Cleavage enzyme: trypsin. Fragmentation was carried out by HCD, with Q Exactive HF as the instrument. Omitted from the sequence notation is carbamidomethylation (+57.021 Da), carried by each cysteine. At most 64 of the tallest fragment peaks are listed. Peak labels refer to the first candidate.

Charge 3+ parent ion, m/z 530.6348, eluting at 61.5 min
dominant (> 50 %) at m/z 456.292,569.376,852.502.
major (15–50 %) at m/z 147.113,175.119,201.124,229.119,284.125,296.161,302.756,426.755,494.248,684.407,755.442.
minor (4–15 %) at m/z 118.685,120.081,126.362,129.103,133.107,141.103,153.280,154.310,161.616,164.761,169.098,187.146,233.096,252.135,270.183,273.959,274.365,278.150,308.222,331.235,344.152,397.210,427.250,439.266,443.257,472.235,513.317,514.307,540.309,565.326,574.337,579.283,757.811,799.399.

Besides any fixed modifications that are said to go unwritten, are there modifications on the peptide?
No reportable modification.

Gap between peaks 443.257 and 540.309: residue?
The residue mass of proline (P) is 97.053, which matches the gap of 97.052.

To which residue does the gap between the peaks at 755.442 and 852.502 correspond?
The residue mass of proline (P) is 97.053, which matches the gap of 97.060.

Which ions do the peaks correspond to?
141.103 internal PA-CO
169.098 internal PA
175.119 y1
201.124 a2
229.119 b2
278.150 internal TPP-H2O
284.125 internal PAD
296.161 internal TPP
397.210 internal TPPT
426.755 y8++
439.266 y4-NH3
443.257 b4
456.292 y4
540.309 b5
565.326 y11-H2O++
569.376 y5
574.337 y11++
579.283 internal PPTPAD
684.407 y6
755.442 y7
852.502 y8

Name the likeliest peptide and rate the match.
VELTPPTPADIPAIR, probability 99%